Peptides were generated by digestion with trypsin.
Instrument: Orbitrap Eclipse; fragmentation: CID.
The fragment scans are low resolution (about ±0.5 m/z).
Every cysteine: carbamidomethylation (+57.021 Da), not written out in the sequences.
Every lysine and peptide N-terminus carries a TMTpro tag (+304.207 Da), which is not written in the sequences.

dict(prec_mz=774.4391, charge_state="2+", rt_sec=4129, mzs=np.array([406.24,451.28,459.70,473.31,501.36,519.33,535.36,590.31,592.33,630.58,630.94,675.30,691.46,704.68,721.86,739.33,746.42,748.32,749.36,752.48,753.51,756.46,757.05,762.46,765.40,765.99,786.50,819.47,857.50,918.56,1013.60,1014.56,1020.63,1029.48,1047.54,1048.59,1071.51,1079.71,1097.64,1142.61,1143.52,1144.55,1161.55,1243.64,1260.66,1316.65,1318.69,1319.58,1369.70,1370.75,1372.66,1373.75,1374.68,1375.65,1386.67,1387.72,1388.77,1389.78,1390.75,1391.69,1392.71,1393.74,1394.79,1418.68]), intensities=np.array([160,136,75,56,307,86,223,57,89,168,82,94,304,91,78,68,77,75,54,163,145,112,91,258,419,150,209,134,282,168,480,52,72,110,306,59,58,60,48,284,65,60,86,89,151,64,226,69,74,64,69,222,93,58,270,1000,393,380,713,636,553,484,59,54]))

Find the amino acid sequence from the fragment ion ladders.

The neutral mass is 1546.864 Da for the 2+ precursor at m/z 774.4391.

Start at 19.018 (water plus a proton) and follow the y series from the C-terminus:
y ion 501.36: +482.34 = an unread stretch
y ion 630.58: +129.22 = E
y ion 786.50: +155.92 = a gap consistent with R, or G + V
y ion 857.50: +71.00 = A
y ion 1013.60: +156.10 = a gap consistent with R, or G + V
y ion 1142.61: +129.01 = E
Spacing between the final y ion and MH+: 405.26 = T with the terminal +304.21

b ladder, read from the N-terminal end, beginning with a proton (1.007):
b1 406.24: +405.23 = T with the terminal +304.21
b2 535.36: +129.12 = E
b3 592.33: +56.97 = G
b4 691.46: +99.13 = V
b5 762.46: +71.00 = A
b6 819.47: +57.01 = G
b7 918.56: +99.09 = V
b8 1047.54: +128.98 = E
b9 1161.55: +114.01 = N
b10 1260.66: +99.11 = V
b11 1373.75: +113.09 = L/I
How far from the last b ion to MH+ minus water? 156.11 = R

TEGVAGVENVLR, calculated mass 1546.864 Da, is the peptide that was matched. Caveat: nothing in these steps tells L from I.

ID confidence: 0.99
Labelled peaks: 406.24 b1, 501.36 y4, 535.36 b2, 592.33 b3, 630.58 y5, 691.46 b4, 762.46 b5, 765.40 p-18^2+, 786.50 y7, 819.47 b6, 857.50 y8, 918.56 b7, 1013.60 y10, 1014.56 y10 isotope, 1029.48 b8-18, 1047.54 b8, 1048.59 b8 isotope, 1142.61 y11, 1143.52 y11 isotope, 1161.55 b9, 1243.64 b10-17, 1260.66 b10, 1373.75 b11, 1374.68 b11 isotope